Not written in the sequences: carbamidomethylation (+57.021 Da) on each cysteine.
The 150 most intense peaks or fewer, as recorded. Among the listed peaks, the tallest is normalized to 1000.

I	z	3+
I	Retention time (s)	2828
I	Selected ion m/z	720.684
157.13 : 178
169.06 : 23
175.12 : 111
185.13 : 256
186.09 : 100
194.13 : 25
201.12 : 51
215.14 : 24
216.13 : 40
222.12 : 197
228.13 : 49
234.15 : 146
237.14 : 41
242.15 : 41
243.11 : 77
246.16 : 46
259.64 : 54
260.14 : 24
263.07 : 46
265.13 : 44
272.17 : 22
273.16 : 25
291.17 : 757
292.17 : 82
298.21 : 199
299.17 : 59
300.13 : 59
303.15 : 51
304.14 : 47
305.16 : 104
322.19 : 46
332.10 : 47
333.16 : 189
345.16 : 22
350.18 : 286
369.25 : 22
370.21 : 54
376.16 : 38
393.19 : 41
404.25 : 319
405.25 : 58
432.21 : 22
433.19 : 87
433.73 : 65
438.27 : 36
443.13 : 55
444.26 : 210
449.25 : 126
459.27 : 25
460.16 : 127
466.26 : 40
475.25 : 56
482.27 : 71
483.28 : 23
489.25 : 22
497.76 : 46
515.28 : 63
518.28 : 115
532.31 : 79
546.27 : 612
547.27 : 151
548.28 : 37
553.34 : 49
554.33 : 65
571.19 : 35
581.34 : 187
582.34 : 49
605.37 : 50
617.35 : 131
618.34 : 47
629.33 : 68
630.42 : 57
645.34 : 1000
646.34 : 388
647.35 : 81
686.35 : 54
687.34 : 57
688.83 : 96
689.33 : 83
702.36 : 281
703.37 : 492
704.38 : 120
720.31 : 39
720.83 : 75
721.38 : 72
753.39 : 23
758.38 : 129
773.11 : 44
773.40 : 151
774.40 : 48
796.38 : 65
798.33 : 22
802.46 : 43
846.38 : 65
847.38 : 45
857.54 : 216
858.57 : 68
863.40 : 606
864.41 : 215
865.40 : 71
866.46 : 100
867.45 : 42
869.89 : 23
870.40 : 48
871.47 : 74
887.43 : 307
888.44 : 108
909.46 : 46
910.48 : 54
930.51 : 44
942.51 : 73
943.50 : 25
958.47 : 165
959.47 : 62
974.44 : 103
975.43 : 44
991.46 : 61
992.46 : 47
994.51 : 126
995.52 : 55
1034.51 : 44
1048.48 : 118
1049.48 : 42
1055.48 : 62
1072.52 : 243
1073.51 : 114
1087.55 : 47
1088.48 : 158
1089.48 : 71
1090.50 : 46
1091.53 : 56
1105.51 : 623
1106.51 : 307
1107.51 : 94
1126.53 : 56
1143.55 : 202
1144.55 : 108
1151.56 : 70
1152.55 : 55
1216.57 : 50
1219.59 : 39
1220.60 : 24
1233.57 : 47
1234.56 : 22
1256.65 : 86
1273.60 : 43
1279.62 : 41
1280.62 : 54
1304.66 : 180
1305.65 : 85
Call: M(+15.99)REIVHMQAGQCGNQIGSK
Match confidence: very likely, 90%
Modified residues: oxidation on M1 | Chemical formula: C86H146N30O29S3 | Intensity explained: 42% | Order not shown by the fragments: M1-R2, H6-A9, G13-N14, S18-K19
What each peak is: b5 (645.34), y3 (291.17), b4 (546.27), y8 (863.40), y7 (703.37), b5 13C (646.34), y4 (404.25), y8 13C (864.41), b5-CH4SO (581.34), b4 13C (547.27), y2 (234.15), a5 (617.35), int. QCGN (460.16), y7 13C (704.38), y10 (1048.48), a4 (518.28), y9-NH3 (974.44), b3 (433.19), y3 13C (292.17), b5 13C2 (647.35), y5 (532.31), b4-CH4SO (482.27), y6-NH3 (629.33), y8-NH3 (846.38), y5-NH3 (515.28), y9 (991.46), int. GNQ (300.13), int. QIG (299.17), y4 13C (405.25), y7-NH3 (686.35), int. CGN (332.10), y9 13C (992.46), b2 (304.14), y8-NH3 13C (847.38), b4-NH3 2+ (265.13), y10 13C (1049.48), y2-H2O (216.13), b4 13C2 (548.28), y3-H2O (273.16), b15-H2O 2+ (869.89), y8 2+ (432.21)

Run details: The protease here was trypsin. Instrument = Q Exactive.